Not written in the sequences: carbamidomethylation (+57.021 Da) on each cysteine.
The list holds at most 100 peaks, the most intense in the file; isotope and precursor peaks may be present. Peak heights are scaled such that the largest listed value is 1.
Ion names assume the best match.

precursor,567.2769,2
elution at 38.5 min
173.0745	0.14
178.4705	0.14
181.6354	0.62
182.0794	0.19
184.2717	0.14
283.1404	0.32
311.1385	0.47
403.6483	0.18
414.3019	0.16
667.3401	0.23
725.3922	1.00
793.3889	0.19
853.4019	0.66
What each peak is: 182.0794 y1 +Y, 667.3401 b6, 853.4019 b8 +AD
Possible sequences:
1) HELSSLADVY (medium, 75%)

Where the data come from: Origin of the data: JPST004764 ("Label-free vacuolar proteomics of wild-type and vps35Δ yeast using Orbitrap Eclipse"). The specimen is from Saccharomyces cerevisiae. Recorded for this sample: strain: BY4741; material: isolated vacuoles; genotype: wild type; time: stationary phase. Digestion enzyme: trypsin. MS2 spectra: HCD, acquired on Orbitrap Eclipse.